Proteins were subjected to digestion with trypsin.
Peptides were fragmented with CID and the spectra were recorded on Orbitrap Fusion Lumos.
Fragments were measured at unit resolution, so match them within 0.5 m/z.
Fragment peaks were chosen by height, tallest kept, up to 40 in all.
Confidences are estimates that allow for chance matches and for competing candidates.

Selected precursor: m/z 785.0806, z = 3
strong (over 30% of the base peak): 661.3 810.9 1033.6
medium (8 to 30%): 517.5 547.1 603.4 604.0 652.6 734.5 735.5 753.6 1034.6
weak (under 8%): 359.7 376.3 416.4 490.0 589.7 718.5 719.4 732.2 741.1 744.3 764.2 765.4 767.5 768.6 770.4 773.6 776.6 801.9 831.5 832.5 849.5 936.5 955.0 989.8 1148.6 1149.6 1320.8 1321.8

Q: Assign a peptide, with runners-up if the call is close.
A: [+229.1629]-YTSHLFNLDPSDPNFK[+229.1629] (99%)

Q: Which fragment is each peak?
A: b9++ 661.3, y7+ 1033.6, b12++ 810.9, y4+ 734.5, y7+ iso1 1034.6, b7++ 547.1, y7++ 517.5, y4+ iso1 735.5, b8++ 603.4, b9-NH3++ 652.6, y8+ 1148.6, b6++ 490.0, b9+ 1320.8, y8+ iso1 1149.6, y1+ 376.3, b4+ 718.5, y5+ 849.5, b4++ 359.7, b15++ 989.8, y6+ 936.5, b4+ iso1 719.4

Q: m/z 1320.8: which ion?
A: Peak at m/z 1320.8, assigned b9+: the first 9 residues (YTSHLFNLD), charge 1+.